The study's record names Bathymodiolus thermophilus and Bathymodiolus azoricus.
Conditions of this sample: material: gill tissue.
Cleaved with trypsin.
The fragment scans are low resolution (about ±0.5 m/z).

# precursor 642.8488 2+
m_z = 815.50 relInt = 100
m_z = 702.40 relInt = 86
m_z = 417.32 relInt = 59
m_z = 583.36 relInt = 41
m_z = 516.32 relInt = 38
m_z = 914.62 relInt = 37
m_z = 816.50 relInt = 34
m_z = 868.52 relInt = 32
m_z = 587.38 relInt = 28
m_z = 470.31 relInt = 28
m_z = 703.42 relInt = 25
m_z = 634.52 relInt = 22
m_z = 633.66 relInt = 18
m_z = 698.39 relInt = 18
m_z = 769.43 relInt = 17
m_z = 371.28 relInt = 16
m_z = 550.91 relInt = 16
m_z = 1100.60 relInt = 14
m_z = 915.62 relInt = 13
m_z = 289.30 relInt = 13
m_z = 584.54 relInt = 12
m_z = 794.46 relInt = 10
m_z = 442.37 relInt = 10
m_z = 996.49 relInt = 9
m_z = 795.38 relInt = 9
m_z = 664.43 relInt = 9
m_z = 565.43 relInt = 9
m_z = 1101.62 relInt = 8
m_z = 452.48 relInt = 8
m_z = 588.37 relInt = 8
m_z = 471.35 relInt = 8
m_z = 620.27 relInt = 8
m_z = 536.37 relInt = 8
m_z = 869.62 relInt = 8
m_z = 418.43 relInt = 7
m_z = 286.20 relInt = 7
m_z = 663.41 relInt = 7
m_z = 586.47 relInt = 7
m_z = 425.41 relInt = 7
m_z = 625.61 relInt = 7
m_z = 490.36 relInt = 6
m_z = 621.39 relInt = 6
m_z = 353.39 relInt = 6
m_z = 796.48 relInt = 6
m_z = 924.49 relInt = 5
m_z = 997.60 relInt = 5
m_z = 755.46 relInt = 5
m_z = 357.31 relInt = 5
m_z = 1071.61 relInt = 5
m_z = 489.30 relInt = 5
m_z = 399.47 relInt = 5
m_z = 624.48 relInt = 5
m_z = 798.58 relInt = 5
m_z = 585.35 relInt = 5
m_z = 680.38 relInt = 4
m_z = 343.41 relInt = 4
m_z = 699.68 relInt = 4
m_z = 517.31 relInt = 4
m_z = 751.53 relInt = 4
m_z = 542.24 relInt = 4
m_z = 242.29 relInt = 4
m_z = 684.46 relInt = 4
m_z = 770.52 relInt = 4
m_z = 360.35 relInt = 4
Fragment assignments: {"y2 +NR": 289.30, "y3 +Q": 417.32, "y4 +V": 516.32, "y5 +A": 587.38, "y6 +D": 702.40, "y7 +L": 815.50, "y8 +V": 914.62, "y10 +GE": 1100.60, "y10(2+)": 550.91, "y11(2+) +A": 586.47, "b3 +LAG": 242.29, "b4 +E": 371.28, "b5 +V": 470.31, "b6 +L": 583.36, "b7 +D": 698.39, "b8 +A": 769.43, "b9 +V": 868.52, "b10 +Q": 996.49, "y6-H2O": 684.46, "b6-H2O": 565.43, "b7-H2O": 680.38, "b8-H2O": 751.53, "a5": 442.37, "y3 13C": 418.43, "b5 13C": 471.35, "y4 13C": 517.31, "b6 13C": 584.54, "y5 13C": 588.37, "y6 13C": 703.42, "b8 13C": 770.52, "y7 13C": 816.50, "b9 13C": 869.62, "y8 13C": 915.62, "b10 13C": 997.60, "y10 13C": 1101.62}
Best match: LAGEVLDAVQNR, probability 0.99
Modified residues: none
Theoretical neutral mass: 1283.6834 Da
Error: -0.2 ppm
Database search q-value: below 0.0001
Measured neutral mass: 1283.683 Da